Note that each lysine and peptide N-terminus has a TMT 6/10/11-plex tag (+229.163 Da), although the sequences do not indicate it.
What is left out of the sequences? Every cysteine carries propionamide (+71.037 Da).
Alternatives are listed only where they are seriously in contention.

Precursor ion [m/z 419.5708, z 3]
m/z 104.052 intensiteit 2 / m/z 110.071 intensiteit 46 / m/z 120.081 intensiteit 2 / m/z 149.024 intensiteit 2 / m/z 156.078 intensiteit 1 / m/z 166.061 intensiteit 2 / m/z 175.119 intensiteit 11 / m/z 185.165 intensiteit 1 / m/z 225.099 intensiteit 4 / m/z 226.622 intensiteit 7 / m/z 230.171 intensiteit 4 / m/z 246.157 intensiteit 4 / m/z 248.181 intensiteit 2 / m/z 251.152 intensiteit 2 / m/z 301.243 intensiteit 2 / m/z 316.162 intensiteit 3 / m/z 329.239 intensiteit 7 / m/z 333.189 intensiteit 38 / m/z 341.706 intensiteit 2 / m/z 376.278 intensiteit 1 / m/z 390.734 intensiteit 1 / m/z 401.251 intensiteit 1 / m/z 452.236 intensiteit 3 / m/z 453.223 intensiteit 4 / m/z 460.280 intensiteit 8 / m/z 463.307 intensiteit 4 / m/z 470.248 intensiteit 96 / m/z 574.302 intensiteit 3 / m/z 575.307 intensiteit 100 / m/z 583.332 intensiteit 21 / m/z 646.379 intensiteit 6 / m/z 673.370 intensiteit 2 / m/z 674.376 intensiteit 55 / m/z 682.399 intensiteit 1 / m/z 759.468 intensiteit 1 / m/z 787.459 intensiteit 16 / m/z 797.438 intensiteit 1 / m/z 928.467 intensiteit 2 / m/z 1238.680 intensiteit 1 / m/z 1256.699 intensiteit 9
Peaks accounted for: 104.052 immonium M; 110.071 immonium H; 175.119 y1; 225.099 int. HS; 226.622 y4-H2O^2; 230.171 intact tag; 246.157 y2; 251.152 int. IH; 301.243 a1; 316.162 y3-NH3; 329.239 b1; 333.189 y3; 341.706 y6^2; 452.236 y4-H2O; 453.223 y4-NH3; 460.280 b2; 470.248 y4; 575.307 b3; 583.332 y5; 646.379 a4; 674.376 b4; 682.399 y6; 759.468 a5; 787.459 b5; 928.467 y8; 1256.699 prec
Proposed peptides:
  VMDVIHSAR, probability 0.99
Elemental formula: C51[13C]4H94N15[15N]O15S
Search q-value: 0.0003
Protein: CDP-diacylglycerol--glycerol-3-phosphate 3-phosphatidyltransferase, mitochondrial (Pgs1, Q8BHF7)
Position in protein: 304-312
Species: Mus musculus
Order not shown by the fragments: none

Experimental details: Sample source (organism): Mus musculus. Sample conditions: material: brain myelin; mixed conditions: wild type and FA2H knockout at 6, 13 and 17 months. The sample was digested using trypsin. The instrument used was LTQ Orbitrap Velos. Multiply charged fragments may be listed at their singly charged m/z, since the data were charge-deconvoluted.